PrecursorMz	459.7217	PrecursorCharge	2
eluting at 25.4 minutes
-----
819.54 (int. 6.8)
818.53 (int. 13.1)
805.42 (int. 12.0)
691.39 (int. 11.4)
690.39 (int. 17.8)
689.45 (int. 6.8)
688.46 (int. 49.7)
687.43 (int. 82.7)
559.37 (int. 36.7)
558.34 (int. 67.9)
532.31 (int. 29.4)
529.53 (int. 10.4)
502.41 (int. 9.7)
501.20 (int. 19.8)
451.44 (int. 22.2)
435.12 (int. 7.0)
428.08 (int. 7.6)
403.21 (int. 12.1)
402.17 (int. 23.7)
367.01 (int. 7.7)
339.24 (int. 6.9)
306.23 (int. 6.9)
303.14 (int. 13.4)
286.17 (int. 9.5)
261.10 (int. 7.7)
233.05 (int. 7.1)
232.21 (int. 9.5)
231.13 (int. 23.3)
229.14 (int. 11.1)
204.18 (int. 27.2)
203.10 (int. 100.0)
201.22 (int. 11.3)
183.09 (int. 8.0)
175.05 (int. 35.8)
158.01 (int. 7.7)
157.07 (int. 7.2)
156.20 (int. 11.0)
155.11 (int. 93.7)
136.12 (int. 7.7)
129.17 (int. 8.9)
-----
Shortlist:
* IDGTPEMR - 0.99
Modifications: none; Elemental formula: C37H63N11O14S; Monoisotopic mass: 917.4277 Da; Precursor mass error: +1.3 ppm; Precursor neutral mass: 917.429 Da; Order not fixed by the main ion series: none
Peaks accounted for: 175.05 is y1; 201.22 is a2; 229.14 is b2; 286.17 is b3; 306.23 is y2; 435.12 is y3; 532.31 is y4; 690.39 is y6; 805.42 is y7

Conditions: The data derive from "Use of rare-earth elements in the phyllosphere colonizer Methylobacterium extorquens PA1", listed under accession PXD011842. Sample organism: Methylorubrum extorquens PA1. Conditions of this sample: strain: PA1; material: bacterial cells; setting: in planta (Arabidopsis thaliana phyllosphere). Digestion enzyme: trypsin. Spectra were recorded on Orbitrap Fusion using HCD fragmentation. Fragment masses are of low resolution, good to about 0.5 m/z.